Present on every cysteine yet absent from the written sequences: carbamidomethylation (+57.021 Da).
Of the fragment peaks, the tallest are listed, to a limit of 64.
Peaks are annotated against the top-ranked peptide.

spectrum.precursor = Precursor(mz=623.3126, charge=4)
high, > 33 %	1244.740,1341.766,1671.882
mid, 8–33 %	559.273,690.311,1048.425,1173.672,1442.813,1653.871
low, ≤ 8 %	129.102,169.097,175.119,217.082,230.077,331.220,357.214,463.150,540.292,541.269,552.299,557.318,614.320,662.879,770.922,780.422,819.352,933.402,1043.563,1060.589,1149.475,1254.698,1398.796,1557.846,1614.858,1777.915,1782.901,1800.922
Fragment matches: y1 = 175.119, y2 = 331.220, y4 = 557.318, y8 = 1060.589, y9 = 1173.672, y11 = 1341.766, y12 = 1442.813, y13 = 1557.846, y14 = 1614.858, y15 = 1671.882, y16 = 1800.922, b3 = 357.214, b5 = 559.273, b6 = 690.311, b7 = 819.352, b9 = 933.402, b10 = 1048.425, b11 = 1149.475, y4-NH3 = 540.292, y8-NH3 = 1043.563, y11-NH3^2 = 662.879, y15-H2O = 1653.871, y16-H2O = 1782.901, internal PA = 169.097, internal ES = 217.082, internal GGD = 230.077, internal ESDM = 463.150
Hits: {"KVESDMEGGDTPALYQVLPERR": "99%"}
Modifications: none
Calculated mass: 2489.2220 Da
Mass error: -0.3 ppm
Share of listed intensity explained: 80%
Cleavages seen: 13 of 21
Measured neutral mass: 2489.221 Da

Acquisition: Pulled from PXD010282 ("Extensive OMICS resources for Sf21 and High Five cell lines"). Organisms in this study: Spodoptera frugiperda and Trichoplusia ni. Recorded for this sample: strain: High Five; material: cells; extract: tryptic peptides, high pH reversed-phase prefractionated; method: MaxQuant Andromeda peak list, HCD FTMS. Digested with trypsin. Multiply charged fragments may be listed at their singly charged m/z, since the data were charge-deconvoluted.